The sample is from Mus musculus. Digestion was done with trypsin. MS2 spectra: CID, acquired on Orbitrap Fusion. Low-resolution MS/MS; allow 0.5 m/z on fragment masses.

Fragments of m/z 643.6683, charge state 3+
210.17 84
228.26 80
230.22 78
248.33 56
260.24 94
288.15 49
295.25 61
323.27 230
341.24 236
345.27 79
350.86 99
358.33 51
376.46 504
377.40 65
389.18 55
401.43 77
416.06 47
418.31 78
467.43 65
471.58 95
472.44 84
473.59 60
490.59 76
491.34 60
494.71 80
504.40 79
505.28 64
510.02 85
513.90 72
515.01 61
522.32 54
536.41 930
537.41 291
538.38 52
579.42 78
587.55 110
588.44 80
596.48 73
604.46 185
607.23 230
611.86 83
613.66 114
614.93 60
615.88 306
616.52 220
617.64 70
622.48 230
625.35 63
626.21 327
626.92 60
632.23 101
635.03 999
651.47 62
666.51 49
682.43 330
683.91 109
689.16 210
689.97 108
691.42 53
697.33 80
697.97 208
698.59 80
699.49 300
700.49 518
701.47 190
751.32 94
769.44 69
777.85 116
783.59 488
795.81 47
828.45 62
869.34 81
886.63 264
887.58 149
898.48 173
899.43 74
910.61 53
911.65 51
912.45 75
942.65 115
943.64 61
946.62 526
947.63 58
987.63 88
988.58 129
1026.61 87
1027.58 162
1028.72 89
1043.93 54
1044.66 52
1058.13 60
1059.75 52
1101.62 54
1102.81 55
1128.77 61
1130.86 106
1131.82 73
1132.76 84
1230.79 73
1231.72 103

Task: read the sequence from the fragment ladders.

Precursor neutral mass is 1927.983 Da (m/z 643.6683, charge state 3+).

y series (read from the C-terminus; start 19.018, water plus a proton):
y1 376.46: +357.44 = K(+229.16)
y2 536.41: +159.95 = C(+57.02)
y3 699.49: +163.08 = Y
y4 828.45: +128.96 = E
y5 942.65: +114.20 = N
What is left from the last y ion to MH+: 986.34 = a gap (residues unknown)

b ladder from the N-terminus, baseline proton = 1.007:
b 587.55: +586.54 = a gap consistent with K(+229.16), after taking off the terminal +229.16
b 700.49: +112.94 = L/I
b 886.63: +186.14 = W
b 987.63: +101.00 = T
b 1101.62: +113.99 = N
b 1230.79: +129.17 = E
What remains between the final b ion and the whole peptide (MH+, less water)? 680.19 = a gap (residues unknown)

From these steps alone: <gap 586.54>LWTNEYC[Carbamidomethyl]K[TMT6plex]. L is written for L/I.

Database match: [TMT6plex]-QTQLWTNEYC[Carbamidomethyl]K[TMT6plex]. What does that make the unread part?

- [TMT6plex]-QTQ: calculated 586.328, observed 586.54
Calculated mass 1927.987 Da; observed 1927.983 Da.

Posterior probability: 99%
Marked peaks: y(1) at 376.46, y(1) isotope at 377.40, y(6)++ at 522.32, y(2) at 536.41, y(2) isotope at 537.41, b(3) at 587.55, y(3)-NH3 or b(4)-H2O at 682.43, b(9)++ at 697.33, y(3) at 699.49, b(4) at 700.49, b(4) isotope at 701.47, y(4) at 828.45, b(5) at 886.63, b(5) isotope at 887.58, y(5) at 942.65, y(5) isotope at 943.64, b(6) at 987.63, y(6)-NH3 at 1026.61, b(7) at 1101.62, b(8) at 1230.79